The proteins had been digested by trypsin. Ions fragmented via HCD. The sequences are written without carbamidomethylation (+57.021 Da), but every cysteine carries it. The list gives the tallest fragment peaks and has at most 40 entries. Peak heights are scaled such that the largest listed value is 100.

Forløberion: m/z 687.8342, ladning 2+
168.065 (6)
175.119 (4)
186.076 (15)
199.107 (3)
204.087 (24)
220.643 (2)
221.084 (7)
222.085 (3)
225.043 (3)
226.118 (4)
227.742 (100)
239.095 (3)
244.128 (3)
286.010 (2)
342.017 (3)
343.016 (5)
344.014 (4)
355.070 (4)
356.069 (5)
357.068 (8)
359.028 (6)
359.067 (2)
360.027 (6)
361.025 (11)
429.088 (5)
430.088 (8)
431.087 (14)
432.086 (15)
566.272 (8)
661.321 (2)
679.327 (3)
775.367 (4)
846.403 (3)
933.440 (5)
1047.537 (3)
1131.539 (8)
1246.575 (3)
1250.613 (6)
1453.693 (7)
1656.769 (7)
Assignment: KDPTSANSTGPSGR
Probability: 90%
Theoretical neutral mass: 1373.6535 Da | Mass error: +0.2 ppm | Share of listed intensity explained: 14% | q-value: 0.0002 | Neutral mass: 1373.654 Da | Residues whose order the peaks leave open: P3-T4, S8-G13
Assignments: y12 2+ = 566.27, y12 = 1131.54, y10 = 933.44, y8 = 775.37, b2-H2O = 226.12, y1 = 175.12, p-NH3 2+ = 679.33, y13 = 1246.58, b2 = 244.13, y9 = 846.40, y7 = 661.32